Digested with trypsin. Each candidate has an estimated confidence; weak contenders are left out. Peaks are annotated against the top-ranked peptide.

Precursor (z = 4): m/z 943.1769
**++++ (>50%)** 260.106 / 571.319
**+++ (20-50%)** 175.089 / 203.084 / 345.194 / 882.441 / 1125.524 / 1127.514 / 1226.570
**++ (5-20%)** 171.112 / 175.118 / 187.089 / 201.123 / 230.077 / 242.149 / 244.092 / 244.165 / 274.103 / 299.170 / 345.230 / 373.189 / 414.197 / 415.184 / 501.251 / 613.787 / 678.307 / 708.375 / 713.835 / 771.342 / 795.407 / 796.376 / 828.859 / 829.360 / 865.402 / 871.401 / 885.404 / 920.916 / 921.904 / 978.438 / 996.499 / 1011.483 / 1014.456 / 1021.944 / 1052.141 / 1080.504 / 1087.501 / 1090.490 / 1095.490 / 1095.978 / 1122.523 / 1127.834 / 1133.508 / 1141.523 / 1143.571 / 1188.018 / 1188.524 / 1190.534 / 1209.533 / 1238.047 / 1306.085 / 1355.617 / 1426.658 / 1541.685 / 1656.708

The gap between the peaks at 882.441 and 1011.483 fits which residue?
The separation is 129.042, consistent with glutamate (E) at residue mass 129.043.

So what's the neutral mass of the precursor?
By the relation M = (m/z − 1.00728) × 4, M is 3768.678 Da.

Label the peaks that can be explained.
171.112: internal GL
175.089: a2+
175.118: y1+
203.084: b2+
242.149: internal LQ
244.092: internal QD
260.106: b3+
274.103: internal SDA
299.170: internal GLQ
345.194: a4+
345.230: y3+
373.189: b4+
414.197: internal GLQD
415.184: internal DALD
501.251: b5+
571.319: y5+
613.787: y11++
678.307: y12++
708.375: y6+
713.835: y13++
771.342: y14++
795.407: y7+
828.859: y15++
829.360: y15++ isotope
865.402: y8-NH3+
882.441: y8+
885.404: y16++
920.916: y17++
978.438: y18++
1011.483: y9+
1014.456: y28+++
1021.944: y19++
1052.141: y29+++
1090.490: y30+++
1095.490: y20++
1125.524: y10+
1141.523: b11-H2O+
1188.018: y22++
1188.524: y22++ isotope
1209.533: y11-NH3+
1226.570: y11+
1306.085: y24++
1355.617: y12+
1426.658: y13+
1541.685: y14+
1656.708: y15+

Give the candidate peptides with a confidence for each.
  AMGLQDIDESVHVNAFSDALDDAETNESSHPEGIR (99%)

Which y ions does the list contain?
y1, y3, y5, y6, y7, y8, y9, y10, y11, y12, y13, y14, y15, y16, y17, y18, y19, y20, y22, y24, y28, y29 and y30.

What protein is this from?
SH3 domain-containing protein (TASH3, F4IL68), residues 505 to 539 (not unique: other genes encoding it, 5).

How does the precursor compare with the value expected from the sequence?
theoretical_mz=943.1775; error=-0.6 ppm.

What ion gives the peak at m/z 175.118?
m/z 175.118: y1+, the last residue (R), charge 1+.